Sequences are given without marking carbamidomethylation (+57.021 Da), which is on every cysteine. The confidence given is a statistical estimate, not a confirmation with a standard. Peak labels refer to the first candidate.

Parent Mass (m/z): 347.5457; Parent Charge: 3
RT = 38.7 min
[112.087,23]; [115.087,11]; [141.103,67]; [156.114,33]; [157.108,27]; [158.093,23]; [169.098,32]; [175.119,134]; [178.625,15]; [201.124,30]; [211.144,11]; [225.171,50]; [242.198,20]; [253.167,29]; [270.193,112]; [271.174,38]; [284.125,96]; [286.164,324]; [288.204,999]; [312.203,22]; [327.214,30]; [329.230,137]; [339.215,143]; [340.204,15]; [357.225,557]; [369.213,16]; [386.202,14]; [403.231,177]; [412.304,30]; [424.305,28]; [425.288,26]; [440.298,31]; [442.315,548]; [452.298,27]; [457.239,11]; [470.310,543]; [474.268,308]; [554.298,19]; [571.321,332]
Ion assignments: {"imm R-NH3": 112.087, "PA-CO internal": 141.103, "y1-H2O+": 157.108, "y1-NH3+": 158.093, "PA internal": 169.098, "y1+": 175.119, "LS internal": 201.124, "LP internal": 211.144, "a2+": 242.198, "b2-NH3+": 253.167, "b2+": 270.193, "y2-NH3+": 271.174, "PAD internal": 284.125, "y5++": 286.164, "y2+": 288.204, "a3+": 329.230, "b3-H2O+": 339.215, "b3+": 357.225, "SLPA internal": 369.213, "y3-NH3+": 386.202, "y3+": 403.231, "a4+": 442.315, "b4-H2O+": 452.298, "y4-NH3+": 457.239, "b4+": 470.310, "y4+": 474.268, "y5-NH3+": 554.298, "y5+": 571.321}
Leading candidate: RLSLPADIR
How sure: very strong
Modifications: none
Chemical formula: C45H81N15O13
Monoisotopic mass: 1039.6138 Da
Backbone bonds with an ion: 7 of 8

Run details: The sample was taken from Homo sapiens. Peptides were generated by digestion with trypsin. The fragmentation method was HCD.